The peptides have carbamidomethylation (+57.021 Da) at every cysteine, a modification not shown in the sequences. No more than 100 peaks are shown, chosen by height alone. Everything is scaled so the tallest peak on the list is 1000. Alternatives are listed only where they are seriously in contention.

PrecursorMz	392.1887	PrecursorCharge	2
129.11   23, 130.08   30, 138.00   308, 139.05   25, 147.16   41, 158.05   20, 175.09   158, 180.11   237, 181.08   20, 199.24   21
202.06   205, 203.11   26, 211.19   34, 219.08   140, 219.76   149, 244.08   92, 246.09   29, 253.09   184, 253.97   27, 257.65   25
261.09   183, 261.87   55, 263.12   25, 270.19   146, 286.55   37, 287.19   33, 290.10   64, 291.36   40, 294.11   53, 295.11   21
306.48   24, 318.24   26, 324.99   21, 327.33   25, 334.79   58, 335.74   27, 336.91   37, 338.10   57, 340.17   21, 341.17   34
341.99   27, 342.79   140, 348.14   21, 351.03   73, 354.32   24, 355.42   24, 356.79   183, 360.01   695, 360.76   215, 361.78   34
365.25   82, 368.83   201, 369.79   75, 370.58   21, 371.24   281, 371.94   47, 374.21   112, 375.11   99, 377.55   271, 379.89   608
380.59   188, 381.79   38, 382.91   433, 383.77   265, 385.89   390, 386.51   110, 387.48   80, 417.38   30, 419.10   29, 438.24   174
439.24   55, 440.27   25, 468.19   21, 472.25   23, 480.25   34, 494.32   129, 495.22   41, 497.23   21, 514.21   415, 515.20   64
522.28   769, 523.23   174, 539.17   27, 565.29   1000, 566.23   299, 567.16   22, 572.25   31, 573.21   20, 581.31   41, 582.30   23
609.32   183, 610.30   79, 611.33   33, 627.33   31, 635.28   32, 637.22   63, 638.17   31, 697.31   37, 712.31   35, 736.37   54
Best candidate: AM(ox)AEAFK 0.99
Modifications: oxidation on M2 | Formula: C34H54N8O11S | Monoisotopic mass: 782.3633 Da | Intensity explained: 23% | Bonds covered: 6 of 6 | Source protein: Small ribosomal subunit protein bS1 (rpsA, P0AG69) | Location: 546-552 | Precursor neutral mass: 782.363 Da | Termini: one end was not made by the enzyme | Order not shown by the fragments: none
Peaks accounted for: 565.29 -> y5 | 382.91 -> precursor-H2O^2+ | 566.23 -> y5 isotope | 356.79 -> y6^2+ | 219.08 -> b2 | 494.32 -> y4 | 365.25 -> y3 | 290.10 -> b3 | 637.22 -> b6 | 294.11 -> y2 | 147.16 -> y1 | 495.22 -> y4 isotope | 712.31 -> y6 | 638.17 -> b6 isotope | 419.10 -> b4 | 472.25 -> b5-H2O

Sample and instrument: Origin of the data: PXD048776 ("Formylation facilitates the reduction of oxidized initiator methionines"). Sample organism: Escherichia coli. Experimental condition: method: C18 nanoLC, Orbitrap Fusion Lumos, positive mode, DDA CID. The protein sample was treated with trypsin for digestion. The method of fragmentation was CID. The fragment scans are low resolution (about ±0.5 m/z).